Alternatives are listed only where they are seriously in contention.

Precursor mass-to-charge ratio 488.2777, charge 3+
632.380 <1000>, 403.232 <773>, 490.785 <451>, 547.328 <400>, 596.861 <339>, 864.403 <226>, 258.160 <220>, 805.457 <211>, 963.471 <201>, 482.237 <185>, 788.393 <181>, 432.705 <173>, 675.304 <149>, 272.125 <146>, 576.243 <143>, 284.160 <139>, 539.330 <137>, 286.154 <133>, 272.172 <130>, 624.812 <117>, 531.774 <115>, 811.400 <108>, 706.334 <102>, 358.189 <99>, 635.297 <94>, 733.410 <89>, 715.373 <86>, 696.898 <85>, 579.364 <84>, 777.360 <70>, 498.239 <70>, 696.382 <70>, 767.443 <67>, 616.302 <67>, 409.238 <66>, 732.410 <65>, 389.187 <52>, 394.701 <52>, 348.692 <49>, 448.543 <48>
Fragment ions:
539.330 b5
272.172 y2
811.400 y7
696.382 y6
767.443 b7
409.238 y3
348.692 y6^2
Peptide: LRTPALDSSLHPR [moderate, 70%]
Observed mass: 1461.811 Da

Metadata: Organism: Myxococcus xanthus. Cells with biotin 100 µM and cephalexin 35 µg/ml for 4 h; RIPA lysis, streptavidin bead enrichment, on-bead trypsin digest, C18 desalting; nanoLC C18 40 min gradient, Orbitrap Exploris 480, data-dependent acquisition. Conditions of this sample: material: cells; treatment: biotin 100 µM and cephalexin 35 µg/ml; time: 4 h; medium: 1% CTT liquid medium; extract: streptavidin enrichment of biotinylated proteins, on-bead tryptic digest. Protein cleavage by trypsin. Acquisition details: instrument Orbitrap Exploris 480, fragmentation HCD.